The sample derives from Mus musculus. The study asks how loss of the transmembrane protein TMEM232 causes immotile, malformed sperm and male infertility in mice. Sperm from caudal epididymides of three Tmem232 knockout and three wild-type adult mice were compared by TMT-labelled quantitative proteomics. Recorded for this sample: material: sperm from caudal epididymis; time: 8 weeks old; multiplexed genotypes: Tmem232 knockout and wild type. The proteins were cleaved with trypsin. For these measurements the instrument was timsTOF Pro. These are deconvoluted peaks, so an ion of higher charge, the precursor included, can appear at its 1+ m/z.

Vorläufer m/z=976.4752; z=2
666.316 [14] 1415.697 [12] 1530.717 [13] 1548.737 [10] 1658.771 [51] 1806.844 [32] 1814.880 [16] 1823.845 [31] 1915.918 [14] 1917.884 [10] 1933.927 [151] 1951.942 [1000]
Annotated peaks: 666.32 = b6, 1530.72 = b13, 1658.77 = b14, 1814.88 = y15, 1951.94 = parent
Proposed sequence: HTQAVEELTEQLEQFK plus a sodium ion in place of a proton (+21.982 Da), site not determined
Confidence: toss-up
Could also be: n/a